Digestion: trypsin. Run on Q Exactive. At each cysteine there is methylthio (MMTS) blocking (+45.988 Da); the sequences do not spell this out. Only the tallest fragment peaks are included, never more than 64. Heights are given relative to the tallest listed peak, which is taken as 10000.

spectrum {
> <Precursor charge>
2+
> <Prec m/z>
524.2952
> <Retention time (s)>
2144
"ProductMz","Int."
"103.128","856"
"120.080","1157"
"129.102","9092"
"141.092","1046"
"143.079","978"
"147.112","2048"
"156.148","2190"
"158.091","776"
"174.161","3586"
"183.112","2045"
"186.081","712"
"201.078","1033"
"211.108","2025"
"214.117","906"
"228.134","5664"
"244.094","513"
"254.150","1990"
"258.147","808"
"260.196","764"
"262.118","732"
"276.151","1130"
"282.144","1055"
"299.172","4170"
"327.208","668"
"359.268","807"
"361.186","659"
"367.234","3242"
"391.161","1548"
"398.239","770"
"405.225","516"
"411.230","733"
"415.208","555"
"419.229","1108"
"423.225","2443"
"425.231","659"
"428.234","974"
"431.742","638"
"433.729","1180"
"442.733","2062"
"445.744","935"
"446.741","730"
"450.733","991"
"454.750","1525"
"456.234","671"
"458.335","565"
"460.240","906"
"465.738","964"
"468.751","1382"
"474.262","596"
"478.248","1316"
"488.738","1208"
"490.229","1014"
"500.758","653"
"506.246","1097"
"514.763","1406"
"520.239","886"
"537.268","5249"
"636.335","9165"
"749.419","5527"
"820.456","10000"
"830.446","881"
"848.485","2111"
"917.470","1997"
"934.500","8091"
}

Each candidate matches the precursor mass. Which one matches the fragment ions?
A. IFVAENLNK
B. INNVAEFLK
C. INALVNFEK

It is C, INALVNFEK.

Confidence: 99%
Peak identities:
820.456  y7
636.335  y5
129.102  y1-H2O
934.500  y8
228.134  b2
749.419  y6
537.268  y4
299.172  b3
423.225  y3
147.112  y1
211.108  b2-NH3
917.470  y8-NH3
391.161  int(NFE)
120.080  immonium F
282.144  b3-NH3
490.229  int(VNFE)
214.117  int(VN)
520.239  y4-NH3
258.147  y2-H2O
398.239  int(NALV)
262.118  int(NF)
361.186  int(VNF)